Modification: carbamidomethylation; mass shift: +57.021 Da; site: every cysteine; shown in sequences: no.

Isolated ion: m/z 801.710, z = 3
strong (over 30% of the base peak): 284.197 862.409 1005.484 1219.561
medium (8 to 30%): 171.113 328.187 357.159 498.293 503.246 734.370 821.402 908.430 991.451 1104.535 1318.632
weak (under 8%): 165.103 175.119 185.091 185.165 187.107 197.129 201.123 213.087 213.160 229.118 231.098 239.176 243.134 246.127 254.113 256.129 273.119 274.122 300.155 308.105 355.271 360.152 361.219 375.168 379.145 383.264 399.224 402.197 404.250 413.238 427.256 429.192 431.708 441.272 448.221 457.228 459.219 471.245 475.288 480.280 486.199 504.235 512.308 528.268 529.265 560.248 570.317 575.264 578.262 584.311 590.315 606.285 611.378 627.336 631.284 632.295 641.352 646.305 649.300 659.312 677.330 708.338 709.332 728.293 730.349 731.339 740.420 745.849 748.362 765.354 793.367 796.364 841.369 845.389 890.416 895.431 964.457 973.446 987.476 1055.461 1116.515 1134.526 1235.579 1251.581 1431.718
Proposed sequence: VSSGQFAAFCLTEPSSGSDAGSIK (confidence 99%)
Modified residues: only the fixed ones
Monoisotopic mass: 2402.1060 Da
Matched intensity: 32%
Protein: Very long-chain specific acyl-CoA dehydrogenase, mitochondrial (PSYICH_LOCUS4411, A0A9P0CMP5)
Position in protein: 182-205
Precursor neutral mass: 2402.108 Da
Stretches of unproven order: V1-S2, S3-Q5, G17-S18, G21-K24
Interpreted peaks:
- y4, 404.250
- y5 +A, 475.288
- y6 +D, 590.315
- y8 +GS, 734.370
- y9 +S, 821.402
- y10 +S, 908.430
- y11 +P, 1005.484
- y11²⁺, 503.246
- y12 +E, 1134.526
- y13 +T, 1235.579
- b2 +VS, 187.107
- b5 +SGQ, 459.219
- b6 +F, 606.285
- b7 +A, 677.330
- b8 +A, 748.362
- b9 +F, 895.431
- b10 +C, 1055.461
- y9-H2O²⁺, 402.197
- y10-H2O, 890.416
- y11-H2O, 987.476
- y12-H2O, 1116.515
- y15-H2O²⁺, 745.849
- b3-H2O, 256.129
- b7-H2O, 659.312
- b8-H2O, 730.349
- b8-NH3, 731.339
- b12-H2O, 1251.581
- int. SGQ, 273.119
- int. CLT-H2O, 357.159
- int. SSGQ, 360.152
- int. CLT, 375.168
- int. AFC, 379.145
Likely co-fragmented peptide: AVLVDLEPGTMDSVR, charge 2, m/z 801.41; its peaks: b2 171.113, y1 175.119, b3 284.197, y3 361.219, b4 383.264, b5 498.293, b6 611.378, y6 708.338, b7 740.420, y7 765.354, y8 862.409, y9 991.451, y10 1104.535, y11 1219.561, y12 1318.632, y13 1431.718

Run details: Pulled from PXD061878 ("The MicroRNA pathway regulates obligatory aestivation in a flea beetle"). The sample material stems from Psylliodes chrysocephalus. Sample conditions: material: whole body, adult females (pool of 4). The protease here was trypsin. The fragmentation method was HCD, and the measurements were made on Q Exactive.